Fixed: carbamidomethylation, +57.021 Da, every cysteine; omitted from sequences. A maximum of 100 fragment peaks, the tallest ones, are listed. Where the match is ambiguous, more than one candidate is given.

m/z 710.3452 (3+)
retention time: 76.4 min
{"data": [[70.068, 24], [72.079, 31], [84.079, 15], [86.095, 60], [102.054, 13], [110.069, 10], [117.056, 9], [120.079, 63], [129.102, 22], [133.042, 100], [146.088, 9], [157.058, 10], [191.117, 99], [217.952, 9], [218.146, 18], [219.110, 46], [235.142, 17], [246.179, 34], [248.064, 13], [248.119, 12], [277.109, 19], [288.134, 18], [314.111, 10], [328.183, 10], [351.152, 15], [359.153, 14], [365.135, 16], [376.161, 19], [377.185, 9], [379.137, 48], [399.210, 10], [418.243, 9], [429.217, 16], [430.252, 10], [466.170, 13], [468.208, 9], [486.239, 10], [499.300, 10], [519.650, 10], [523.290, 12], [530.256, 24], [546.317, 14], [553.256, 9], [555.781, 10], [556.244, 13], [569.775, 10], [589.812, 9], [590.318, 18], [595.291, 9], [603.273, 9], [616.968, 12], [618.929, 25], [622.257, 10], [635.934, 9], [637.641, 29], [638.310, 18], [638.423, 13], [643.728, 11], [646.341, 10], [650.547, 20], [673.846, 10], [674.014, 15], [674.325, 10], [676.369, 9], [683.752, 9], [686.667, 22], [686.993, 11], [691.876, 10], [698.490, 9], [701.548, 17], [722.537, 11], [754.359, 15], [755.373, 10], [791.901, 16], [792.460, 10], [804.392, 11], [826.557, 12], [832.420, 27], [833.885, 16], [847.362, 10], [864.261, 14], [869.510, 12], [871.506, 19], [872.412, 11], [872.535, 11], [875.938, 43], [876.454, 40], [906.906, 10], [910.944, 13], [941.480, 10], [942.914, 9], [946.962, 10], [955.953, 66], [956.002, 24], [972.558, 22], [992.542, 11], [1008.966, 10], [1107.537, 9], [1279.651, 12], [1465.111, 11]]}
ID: AFCSGVDLTAAEDVFKGDVK
Reliability: strong, 90%
Not ruled out: n/a
Formula: C93H145N23O32S; Precursor error: -0.4 ppm; Bond coverage: 10 of 19; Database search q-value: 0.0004; Order not fixed by the main ion series: A1-F2, G5-V6, D7-L8, A11-D13, V14-F15, K16-D18, V19-K20
Annotated peaks: 133.042: immonium C(cam), 191.117: a2, 955.953: y18^2, 120.079: immonium F, 86.095: immonium L/I, 379.137: b3, 219.110: b2, 875.938: y17^2, 246.179: y2, 72.079: immonium V, 637.641: y18^3, 832.420: y16^2, 129.102: y1-H2O, 84.079: immonium K-NH3, 351.152: a3, 359.153: internal SGVD, 546.317: y5, 102.054: immonium E, 466.170: b4, 1279.651: y12, 792.460: y7, 946.962: y18-H2O^2, 622.257: b6, 328.183: internal VDL, 589.812: y11^2, 1107.537: y10, 676.369: y6-NH3

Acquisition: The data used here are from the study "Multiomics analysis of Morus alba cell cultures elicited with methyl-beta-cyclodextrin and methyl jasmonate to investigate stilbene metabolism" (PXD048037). Sample: Morus alba. Conditions of this sample: material: suspension culture cells; extract: total protein, phenol extraction, tryptic digest; treatment: control (unelicited); time: 24 h. The enzyme used for digestion was trypsin. Instrument: 6550 iFunnel Q-TOF LC/MS; fragmentation: CID.